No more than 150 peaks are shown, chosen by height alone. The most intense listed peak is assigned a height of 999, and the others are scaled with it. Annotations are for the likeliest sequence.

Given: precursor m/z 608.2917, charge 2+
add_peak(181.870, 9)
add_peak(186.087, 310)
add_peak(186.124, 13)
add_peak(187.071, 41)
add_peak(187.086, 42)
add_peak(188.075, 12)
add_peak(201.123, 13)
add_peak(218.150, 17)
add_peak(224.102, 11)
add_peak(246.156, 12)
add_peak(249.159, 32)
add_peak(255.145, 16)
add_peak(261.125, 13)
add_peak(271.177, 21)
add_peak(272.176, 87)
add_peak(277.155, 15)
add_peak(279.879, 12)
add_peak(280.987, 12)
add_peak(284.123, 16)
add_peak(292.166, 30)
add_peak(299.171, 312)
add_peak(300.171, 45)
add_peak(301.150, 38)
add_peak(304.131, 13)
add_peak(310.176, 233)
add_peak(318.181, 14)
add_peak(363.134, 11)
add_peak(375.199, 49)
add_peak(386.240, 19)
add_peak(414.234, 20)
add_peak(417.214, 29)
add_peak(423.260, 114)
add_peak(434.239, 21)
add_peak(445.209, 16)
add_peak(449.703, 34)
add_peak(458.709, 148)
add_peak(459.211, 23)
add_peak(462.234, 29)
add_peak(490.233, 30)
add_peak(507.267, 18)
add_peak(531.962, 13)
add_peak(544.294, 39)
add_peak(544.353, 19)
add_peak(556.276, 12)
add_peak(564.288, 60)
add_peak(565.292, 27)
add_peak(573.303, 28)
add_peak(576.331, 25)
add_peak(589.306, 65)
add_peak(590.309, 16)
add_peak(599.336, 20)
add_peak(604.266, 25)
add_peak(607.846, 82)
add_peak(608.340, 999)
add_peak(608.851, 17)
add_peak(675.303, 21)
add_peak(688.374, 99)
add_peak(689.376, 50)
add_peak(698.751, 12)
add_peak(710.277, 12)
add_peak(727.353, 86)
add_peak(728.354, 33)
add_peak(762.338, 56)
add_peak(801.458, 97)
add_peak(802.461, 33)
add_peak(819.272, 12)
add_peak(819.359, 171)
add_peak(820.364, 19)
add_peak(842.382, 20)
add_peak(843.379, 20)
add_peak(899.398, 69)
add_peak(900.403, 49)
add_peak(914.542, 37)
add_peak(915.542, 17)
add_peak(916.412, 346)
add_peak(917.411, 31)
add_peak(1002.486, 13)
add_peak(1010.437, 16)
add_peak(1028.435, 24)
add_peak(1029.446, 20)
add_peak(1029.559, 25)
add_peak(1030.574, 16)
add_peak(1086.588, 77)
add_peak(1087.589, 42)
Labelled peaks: a2+ at 272.176, b2+ at 300.171, y3+ at 375.199, y9-H2O++ at 449.703, y9++ at 458.709, y9++ iso1 at 459.211, y5+ at 604.266, y6+ at 675.303, y7+ at 762.338, y8+ at 819.359, y8+ iso1 at 820.364, y9+ at 916.412, y9+ iso1 at 917.411
Ranking:
1) LWPGSANDAER (confidence 0.99)
PTMs: none; Calculated mass: 1214.5680 Da; Precursor error: +0.7 ppm; Bonds covered: 6 of 10; Protein match: Lipoprotein, putative (CT0711, Q8KEH8); Neutral mass: 1214.569 Da; Order not shown by the fragments: L1-W2, N7-D8, A9-R11
Probably mixed in: KGDLLVVNNSR [z=2] - b2+ at 186.124, b3+ at 301.150, b4+ at 414.234, y4+ at 490.233, y5+ at 589.306, y6+ at 688.374, y7+ at 801.458, y8+ at 914.542, y10+ at 1086.588

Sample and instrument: Organism of origin: Chlorobaculum tepidum TLS. The sample: material: whole cell lysate; time: 40 hours post incubation. Protein digestion was performed with trypsin. Which fragmentation method? HCD.